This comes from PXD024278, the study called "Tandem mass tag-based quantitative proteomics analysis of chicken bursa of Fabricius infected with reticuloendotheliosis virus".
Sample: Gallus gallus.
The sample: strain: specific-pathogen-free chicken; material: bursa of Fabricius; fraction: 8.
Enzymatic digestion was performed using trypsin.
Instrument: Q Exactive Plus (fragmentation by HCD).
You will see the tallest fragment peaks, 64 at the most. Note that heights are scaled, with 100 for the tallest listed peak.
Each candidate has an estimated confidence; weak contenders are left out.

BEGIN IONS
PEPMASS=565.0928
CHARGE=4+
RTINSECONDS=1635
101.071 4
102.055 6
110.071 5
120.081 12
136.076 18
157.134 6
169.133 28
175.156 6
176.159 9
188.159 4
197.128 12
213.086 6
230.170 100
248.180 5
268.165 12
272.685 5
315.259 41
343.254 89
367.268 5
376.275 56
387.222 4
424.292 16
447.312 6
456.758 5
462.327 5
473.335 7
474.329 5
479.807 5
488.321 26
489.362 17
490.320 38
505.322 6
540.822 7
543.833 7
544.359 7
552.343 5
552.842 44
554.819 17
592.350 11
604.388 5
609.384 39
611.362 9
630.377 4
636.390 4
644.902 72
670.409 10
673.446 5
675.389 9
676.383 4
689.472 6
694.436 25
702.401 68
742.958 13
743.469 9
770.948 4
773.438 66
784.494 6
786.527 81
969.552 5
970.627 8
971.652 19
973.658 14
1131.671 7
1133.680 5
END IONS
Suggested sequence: (+229.16)-LFPDAPVAIEQNK(+229.16)K(+229.16) - 0.99
Modifications: a TMT 6/10/11-plex tag on the N-terminus, a TMT 6/10/11-plex tag on K13 and a TMT 6/10/11-plex tag on K14; Calculated mass: 2256.3450 Da; Share of listed intensity explained: 69%; Cleavages seen: 12 of 13; Observed mass: 2256.342 Da
Fragment matches:
376.275  y1
367.268  y2^2
424.292  y3^2
488.321  y4^2
552.842  y5^2
609.384  y6^2
644.902  y7^2
694.436  y8^2
742.958  y9^2
343.254  b1
490.320  b2
702.401  b4
773.438  b5
969.552  b7
479.807  y4-17^2
543.833  y5-18^2
636.390  y7-17^2
315.259  a1
462.327  a2
169.133  PV-28 internal
197.128  PV internal
213.086  PD internal
268.165  APV internal
101.071  Imm-Q
102.055  Imm-E
120.081  Imm-F
230.170  intact tag